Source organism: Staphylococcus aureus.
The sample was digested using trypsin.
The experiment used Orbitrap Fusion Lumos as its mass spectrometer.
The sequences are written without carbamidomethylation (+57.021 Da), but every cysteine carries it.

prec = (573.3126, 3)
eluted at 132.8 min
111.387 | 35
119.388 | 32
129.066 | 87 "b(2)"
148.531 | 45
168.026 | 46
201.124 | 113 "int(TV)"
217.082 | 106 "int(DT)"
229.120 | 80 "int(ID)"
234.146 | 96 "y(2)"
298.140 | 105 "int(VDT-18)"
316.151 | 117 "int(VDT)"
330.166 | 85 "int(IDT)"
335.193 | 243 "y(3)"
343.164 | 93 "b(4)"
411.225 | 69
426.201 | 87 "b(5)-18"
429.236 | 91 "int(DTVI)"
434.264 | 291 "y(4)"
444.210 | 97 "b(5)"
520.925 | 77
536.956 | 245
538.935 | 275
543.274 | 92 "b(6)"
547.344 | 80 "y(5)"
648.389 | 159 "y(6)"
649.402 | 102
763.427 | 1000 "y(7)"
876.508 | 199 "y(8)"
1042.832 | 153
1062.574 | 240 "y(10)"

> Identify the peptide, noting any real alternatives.
GAVDTVIDAIDTIVTSK 99%